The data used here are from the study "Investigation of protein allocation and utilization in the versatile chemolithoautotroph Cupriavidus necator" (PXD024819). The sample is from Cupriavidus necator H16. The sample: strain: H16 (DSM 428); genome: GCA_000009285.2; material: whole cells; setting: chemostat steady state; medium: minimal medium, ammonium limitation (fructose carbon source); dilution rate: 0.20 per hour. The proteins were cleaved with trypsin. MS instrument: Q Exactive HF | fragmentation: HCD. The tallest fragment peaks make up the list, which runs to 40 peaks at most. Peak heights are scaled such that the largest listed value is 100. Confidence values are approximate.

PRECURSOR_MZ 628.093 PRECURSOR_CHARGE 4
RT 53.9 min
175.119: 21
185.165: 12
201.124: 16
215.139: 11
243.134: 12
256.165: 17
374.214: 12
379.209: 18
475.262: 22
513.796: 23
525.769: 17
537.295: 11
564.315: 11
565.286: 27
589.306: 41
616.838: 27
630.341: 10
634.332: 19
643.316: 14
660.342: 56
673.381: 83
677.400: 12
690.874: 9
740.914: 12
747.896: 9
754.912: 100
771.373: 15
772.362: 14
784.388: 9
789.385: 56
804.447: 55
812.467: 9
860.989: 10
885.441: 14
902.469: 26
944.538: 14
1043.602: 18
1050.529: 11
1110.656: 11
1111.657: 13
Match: VAAHWPGRPLFLYVLEANTQAR
Estimated probability: 99%
PTMs: none
Formula: C117H177N33O29
Calculated mass: 2508.3390 Da
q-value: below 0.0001
Taxon: Cupriavidus necator
Stretches of unproven order: V1-H4, P6-F11, Q20-A21
Explained peaks: 175.119 y1, 215.139 int LE-CO, 243.134 int LE, 374.214 y3, 379.209 b4, 475.262 y4, 537.295 a5, 565.286 b5, 589.306 y5, 616.838 b11++, 630.341 y11-H2O++, 643.316 y6-NH3, 660.342 y6, 673.381 b12++, 754.912 b13++, 771.373 y7-H2O, 772.362 y7-NH3, 789.385 y7, 804.447 b14++, 860.989 b15++, 885.441 y8-NH3, 902.469 y8